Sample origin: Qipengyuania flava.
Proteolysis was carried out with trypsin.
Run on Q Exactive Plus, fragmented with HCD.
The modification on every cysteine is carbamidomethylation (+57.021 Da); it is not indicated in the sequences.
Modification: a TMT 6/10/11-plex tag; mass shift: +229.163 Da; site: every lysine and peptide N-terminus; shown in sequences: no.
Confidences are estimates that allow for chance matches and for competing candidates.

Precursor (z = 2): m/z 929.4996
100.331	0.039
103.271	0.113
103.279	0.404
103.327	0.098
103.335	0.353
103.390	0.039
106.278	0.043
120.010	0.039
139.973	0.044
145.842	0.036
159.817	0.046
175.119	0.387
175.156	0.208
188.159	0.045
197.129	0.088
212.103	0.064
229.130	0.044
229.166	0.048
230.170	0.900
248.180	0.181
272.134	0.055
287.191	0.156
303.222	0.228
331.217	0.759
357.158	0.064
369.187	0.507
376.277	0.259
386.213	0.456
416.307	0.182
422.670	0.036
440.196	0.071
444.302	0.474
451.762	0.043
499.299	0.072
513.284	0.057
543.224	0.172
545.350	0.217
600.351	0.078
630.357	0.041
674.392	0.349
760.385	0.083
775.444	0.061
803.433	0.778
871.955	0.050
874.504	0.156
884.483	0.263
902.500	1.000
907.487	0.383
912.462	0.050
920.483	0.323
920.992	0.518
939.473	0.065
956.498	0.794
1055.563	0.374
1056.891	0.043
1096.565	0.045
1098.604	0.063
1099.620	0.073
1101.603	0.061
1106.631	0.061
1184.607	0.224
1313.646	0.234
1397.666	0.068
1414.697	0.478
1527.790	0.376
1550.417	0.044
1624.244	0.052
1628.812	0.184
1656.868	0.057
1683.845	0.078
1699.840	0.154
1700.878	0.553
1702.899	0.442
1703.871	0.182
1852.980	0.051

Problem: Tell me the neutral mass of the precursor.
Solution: It comes to 1856.985 Da, via (m/z − 1.00728) × 2.

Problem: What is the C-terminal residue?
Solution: R, arginine.

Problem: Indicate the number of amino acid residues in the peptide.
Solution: The peptide has 14 residues.

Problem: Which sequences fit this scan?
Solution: TITEEVPVCTIPNR
Confidence in the match: 99%

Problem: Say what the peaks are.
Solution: 175.12 -> y1; 197.13 -> int VP; 212.10 -> int PN; 230.17 -> intact tag; 272.13 -> y2-NH3; 303.22 -> a1; 331.22 -> b1; 357.16 -> int PVC; 369.19 -> y3-NH3; 386.21 -> y3; 416.31 -> a2; 444.30 -> b2; 499.30 -> y4; 545.35 -> b3; 600.35 -> y5; 674.39 -> b4; 760.39 -> y6; 775.44 -> a5; 803.43 -> b5; 874.50 -> a6; 884.48 -> b6-H2O; 902.50 -> b6; 920.48 -> parent-H2O++; 920.99 -> parent-NH3++; 939.47 -> y8-NH3; 956.50 -> y8; 1055.56 -> y9; 1184.61 -> y10; 1313.65 -> y11; 1397.67 -> y12-NH3; 1414.70 -> y12; 1527.79 -> y13

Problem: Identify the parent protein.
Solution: Aspartyl/asparaginyl beta-hydroxylase domain-containing protein (D0Y83_10615, A0A5P6NEP9), residues 221 to 234.

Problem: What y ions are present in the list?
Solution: y1, y3, y4, y5, y6, y8, y9, y10, y11, y12 and y13.

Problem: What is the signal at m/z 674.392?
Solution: The m/z 674.392 peak is b4, meaning the first 4 residues (TITE), charge 1+.

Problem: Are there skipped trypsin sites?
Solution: No missed sites.